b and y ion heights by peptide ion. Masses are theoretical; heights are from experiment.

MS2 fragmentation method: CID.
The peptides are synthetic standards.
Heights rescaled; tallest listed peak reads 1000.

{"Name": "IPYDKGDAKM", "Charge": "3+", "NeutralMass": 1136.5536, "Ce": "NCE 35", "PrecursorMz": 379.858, "ms2": [[512.742, 1000, "y(9)++"], [464.216, 140, "y(8)++"], [464.217, 140, "y(4)+"], [349.190, 39, "y(3)+"], [494.759, 22, "b(9)++"], [211.144, 20, "b(2)+"], [521.239, 7, "y(5)+"], [325.171, 7, "y(6)++"], [261.123, 7, "y(5)++"], [395.193, 5, "b(7)++"], [150.058, 5, "y(1)+"], [764.361, 4, "y(7)+"], [617.329, 4, "b(5)+"], [278.153, 3, "y(2)+"], [649.334, 3, "y(6)+"], [337.679, 3, "b(6)++"], [489.234, 3, "b(4)+"], [789.378, 2, "b(7)+"], [374.207, 1, "b(3)+"], [382.684, 1, "y(7)++"], [309.168, 1, "b(5)++"], [430.711, 1, "b(8)++"], [927.424, 1, "y(8)+"], [232.612, 1, "y(4)++"], [674.351, 1, "b(6)+"], [860.415, 1, "b(8)+"]]}

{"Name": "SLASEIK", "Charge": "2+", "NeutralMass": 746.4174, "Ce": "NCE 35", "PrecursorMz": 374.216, "ms2": [[547.309, 1000, "y(5)+"], [201.123, 372, "b(2)+"], [476.271, 82, "y(4)+"], [272.160, 43, "b(3)+"], [260.197, 39, "y(2)+"], [488.235, 12, "b(5)+"], [330.700, 12, "y(6)++"], [601.319, 8, "b(6)+"], [389.239, 7, "y(3)+"], [147.113, 7, "y(1)+"], [359.193, 5, "b(4)+"], [660.393, 3, "y(6)+"], [274.158, 2, "y(5)++"]]}

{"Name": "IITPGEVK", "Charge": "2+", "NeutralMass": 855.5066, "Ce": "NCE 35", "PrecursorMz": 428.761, "ms2": [[630.346, 1000, "y(6)+"], [227.175, 329, "b(2)+"], [529.298, 167, "y(5)+"], [328.223, 114, "b(3)+"], [743.430, 24, "y(7)+"], [246.181, 24, "y(2)+"], [611.340, 20, "b(6)+"], [315.676, 19, "y(6)++"], [710.408, 7, "b(7)+"], [372.219, 2, "y(7)++"], [147.113, 1, "y(1)+"], [482.297, 1, "b(5)+"], [265.153, 1, "y(5)++"], [375.224, 1, "y(3)+"], [432.245, 1, "y(4)+"], [216.626, 1, "y(4)++"]]}

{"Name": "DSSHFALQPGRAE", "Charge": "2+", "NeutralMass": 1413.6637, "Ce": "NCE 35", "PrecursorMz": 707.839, "ms2": [[529.273, 1000, "y(5)+"], [886.405, 571, "b(8)+"], [841.453, 517, "y(8)+"], [988.521, 367, "y(9)+"], [758.347, 307, "b(7)+"], [770.416, 292, "y(7)+"], [657.331, 280, "y(6)+"], [645.263, 238, "b(6)+"], [574.226, 211, "b(5)+"], [598.794, 198, "b(11)++"], [563.294, 196, "y(10)++"], [650.326, 163, "y(12)++"], [634.313, 142, "b(12)++"], [427.157, 109, "b(4)+"], [606.810, 69, "y(11)++"], [432.220, 29, "y(4)+"], [1125.580, 16, "y(10)+"], [375.199, 14, "y(3)+"], [983.458, 11, "b(9)+"], [1040.480, 8, "b(10)+"], [329.169, 4, "y(6)++"], [1212.612, 4, "y(11)+"], [1267.618, 2, "b(12)+"], [1196.581, 2, "b(11)+"], [385.711, 2, "y(7)++"], [520.743, 2, "b(10)++"], [219.098, 2, "y(2)+"], [379.677, 2, "b(7)++"], [421.230, 1, "y(8)++"], [492.233, 1, "b(9)++"], [290.098, 1, "b(3)+"], [323.135, 1, "b(6)++"], [203.066, 1, "b(2)+"]]}

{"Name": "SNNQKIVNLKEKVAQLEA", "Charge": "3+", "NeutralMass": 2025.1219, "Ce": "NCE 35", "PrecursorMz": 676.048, "ms2": [[904.523, 1000, "b(16)++"], [847.981, 675, "b(15)++"], [887.483, 374, "y(8)+"], [784.431, 325, "b(7)+"], [634.852, 247, "b(11)++"], [1011.558, 196, "b(9)+"], [791.980, 187, "y(14)++"], [913.031, 181, "y(16)++"], [748.433, 178, "b(13)++"], [783.952, 156, "b(14)++"], [898.474, 144, "b(8)+"], [572.279, 125, "b(5)+"], [685.363, 119, "b(6)+"], [727.932, 113, "y(13)++"], [856.009, 106, "y(15)++"], [506.283, 100, "b(9)++"], [564.835, 85, "y(10)++"], [758.441, 83, "y(7)+"], [570.330, 81, "b(10)++"], [698.899, 73, "b(12)++"], [444.184, 73, "b(4)+"], [444.245, 73, "y(8)++"], [630.346, 70, "y(6)+"], [332.182, 70, "y(3)+"], [1015.578, 61, "y(9)+"], [969.044, 58, "b(17)++"], [392.719, 52, "b(7)++"], [202.082, 44, "b(2)+"], [460.240, 43, "y(4)+"], [508.293, 30, "y(9)++"], [219.098, 26, "y(2)+"], [531.277, 26, "y(5)+"], [1128.662, 21, "y(10)+"], [316.125, 17, "b(3)+"], [379.724, 16, "y(7)++"], [343.185, 13, "b(6)++"], [1139.653, 12, "b(10)+"], [1268.696, 5, "b(11)+"], [1341.774, 5, "y(12)+"], [1495.859, 5, "b(13)+"], [671.390, 5, "y(12)++"], [1242.705, 3, "y(11)+"], [286.643, 2, "b(5)++"]]}

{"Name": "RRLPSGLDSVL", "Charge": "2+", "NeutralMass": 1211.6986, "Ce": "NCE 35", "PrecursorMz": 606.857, "ms2": [[448.259, 1000, "b(8)++"], [541.309, 187, "b(10)++"], [491.775, 86, "b(9)++"], [787.420, 21, "y(8)+"], [390.746, 20, "b(7)++"], [900.504, 12, "y(9)+"], [426.294, 11, "b(3)+"], [433.229, 8, "y(4)+"], [528.806, 8, "y(10)++"], [313.210, 8, "b(2)+"], [231.170, 6, "y(2)+"], [334.204, 5, "b(6)++"], [1056.605, 4, "y(10)+"], [1081.611, 4, "b(10)+"], [546.313, 4, "y(5)+"], [305.693, 3, "b(5)++"], [982.543, 2, "b(9)+"], [690.367, 2, "y(7)+"], [780.484, 2, "b(7)+"], [667.400, 2, "b(6)+"], [318.202, 2, "y(3)+"], [523.346, 1, "b(4)+"], [895.511, 1, "b(8)+"]]}

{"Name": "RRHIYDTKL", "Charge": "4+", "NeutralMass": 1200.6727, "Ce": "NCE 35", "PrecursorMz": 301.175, "ms2": [[282.180, 1000, "b(4)++"], [363.712, 497, "b(5)++"], [225.638, 379, "b(3)++"], [421.225, 371, "b(6)++"], [476.271, 328, "y(4)+"], [281.152, 291, "b(6)+++"], [357.533, 177, "b(8)+++"], [361.245, 134, "y(3)+"], [242.810, 121, "b(5)+++"], [471.749, 80, "b(7)++"], [260.197, 74, "y(2)+"], [313.210, 44, "b(2)+"], [376.713, 42, "y(6)++"], [320.171, 35, "y(5)++"], [132.102, 32, "y(1)+"], [314.835, 22, "b(7)+++"], [188.456, 19, "b(4)+++"], [150.761, 12, "b(3)+++"], [238.639, 11, "y(4)++"], [450.268, 9, "b(3)+"], [639.335, 6, "y(5)+"], [181.126, 6, "y(3)++"], [157.108, 5, "b(2)++"], [349.198, 3, "y(8)+++"], [445.243, 1, "y(7)++"], [523.293, 1, "y(8)++"], [297.164, 1, "y(7)+++"]]}

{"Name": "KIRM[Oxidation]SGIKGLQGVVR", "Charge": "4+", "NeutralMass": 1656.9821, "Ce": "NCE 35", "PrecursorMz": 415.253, "ms2": [[510.636, 1000, "y(14)+++"], [430.277, 365, "y(4)+"], [472.942, 242, "y(13)+++"], [274.187, 122, "y(2)+"], [367.558, 80, "b(10)+++"], [513.825, 78, "y(10)++"], [558.336, 76, "y(5)+"], [373.256, 64, "y(3)+"], [557.341, 58, "y(11)++"], [550.834, 50, "b(10)++"], [175.119, 48, "y(1)+"], [465.781, 45, "b(8)++"], [364.724, 32, "y(7)++"], [398.287, 27, "b(3)+"], [485.314, 26, "y(9)++"], [401.734, 25, "b(7)++"], [429.252, 25, "b(12)+++"], [728.441, 23, "y(7)+"], [462.275, 23, "b(13)+++"], [279.672, 21, "y(5)++"], [371.896, 19, "y(11)+++"], [494.292, 16, "b(9)++"], [643.374, 14, "b(12)++"], [428.772, 14, "y(8)++"], [692.908, 13, "b(13)++"], [242.186, 12, "b(2)+"], [342.885, 9, "y(10)+++"], [345.192, 9, "b(6)++"], [802.460, 9, "b(7)+"], [336.214, 8, "y(6)++"], [323.878, 8, "y(9)+++"], [310.857, 8, "b(8)+++"], [187.132, 8, "y(3)++"], [273.165, 7, "b(4)++"], [614.863, 7, "b(11)++"], [671.420, 6, "y(6)+"], [215.642, 6, "y(4)++"], [268.158, 5, "b(7)+++"], [286.184, 5, "y(8)+++"], [316.681, 4, "b(5)++"], [630.858, 4, "y(12)++"], [689.376, 3, "b(6)+"], [211.456, 3, "b(5)+++"], [856.536, 2, "y(8)+"], [545.323, 2, "b(4)+"], [230.464, 2, "b(6)+++"], [410.245, 1, "b(11)+++"], [632.355, 1, "b(5)+"], [742.443, 1, "b(14)++"], [987.577, 1, "b(9)+"], [765.451, 1, "y(14)++"]]}

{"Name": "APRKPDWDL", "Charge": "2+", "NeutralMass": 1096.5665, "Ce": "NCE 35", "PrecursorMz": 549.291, "ms2": [[483.743, 1000, "b(8)++"], [665.373, 315, "b(6)+"], [426.230, 243, "b(7)++"], [453.293, 114, "b(4)+"], [513.772, 112, "y(8)++"], [433.208, 60, "y(3)+"], [645.288, 47, "y(5)+"], [851.452, 34, "b(7)+"], [333.190, 34, "b(6)++"], [773.383, 25, "y(6)+"], [325.198, 19, "b(3)+"], [247.129, 15, "y(2)+"], [465.246, 13, "y(7)++"], [929.484, 11, "y(7)+"], [966.479, 7, "b(8)+"], [169.097, 6, "b(2)+"], [275.677, 3, "b(5)++"], [1026.537, 2, "y(8)+"], [387.195, 2, "y(6)++"], [227.150, 1, "b(4)++"]]}